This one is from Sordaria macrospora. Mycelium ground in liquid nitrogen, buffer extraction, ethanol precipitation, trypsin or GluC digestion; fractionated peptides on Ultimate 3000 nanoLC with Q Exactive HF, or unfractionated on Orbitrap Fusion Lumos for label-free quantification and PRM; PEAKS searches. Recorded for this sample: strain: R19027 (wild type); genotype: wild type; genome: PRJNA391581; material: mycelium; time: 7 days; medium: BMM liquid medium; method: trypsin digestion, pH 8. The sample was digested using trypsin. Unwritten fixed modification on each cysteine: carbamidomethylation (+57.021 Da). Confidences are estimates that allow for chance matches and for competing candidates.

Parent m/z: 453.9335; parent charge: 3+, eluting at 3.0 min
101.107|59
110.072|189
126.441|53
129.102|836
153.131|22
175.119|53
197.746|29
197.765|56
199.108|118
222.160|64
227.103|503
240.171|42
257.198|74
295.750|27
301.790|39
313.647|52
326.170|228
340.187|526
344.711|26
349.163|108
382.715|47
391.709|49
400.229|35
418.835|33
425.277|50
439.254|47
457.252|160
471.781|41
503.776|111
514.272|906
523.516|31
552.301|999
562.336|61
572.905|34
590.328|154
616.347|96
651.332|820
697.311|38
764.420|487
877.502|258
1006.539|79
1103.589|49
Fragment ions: 175.119 y1 +R; 400.229 y3 +PQ; 457.252 y4 +G; 514.272 y5 +G; 651.332 y6 +H; 326.170 y6(2+); 764.420 y7 +I; 382.715 y7(2+); 877.502 y8 +I; 439.254 y8(2+); 1006.539 y9 +E; 503.776 y9(2+); 1103.589 y10 +P; 552.301 y10(2+); 616.347 y11(2+) +K; 257.198 b2 +KK; 129.102 b2(2+); 240.171 b2-17; 471.781 b9-18(2+); 101.107 a1; 199.108 internal-PE-28; 227.103 internal-PE; 340.187 internal-PEI; 349.163 internal-HGGP; 590.328 internal-PEIIH; 110.072 H immonium
Best candidate: KKPEIIHGGPQR
Confidence in the match: 99%
Runners-up: nothing close
Formula: C60H102N20O16
Theoretical neutral mass: 1358.7783 Da
Error: +0.3 ppm
Bond coverage: 10 of 11
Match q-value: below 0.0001
Protein match: ribonuclease Z (SMACR_05302, A0A8S9A0I5)
Organism: Sordaria macrospora
Measured neutral mass: 1358.779 Da
Residues whose order the peaks leave open: P10-Q11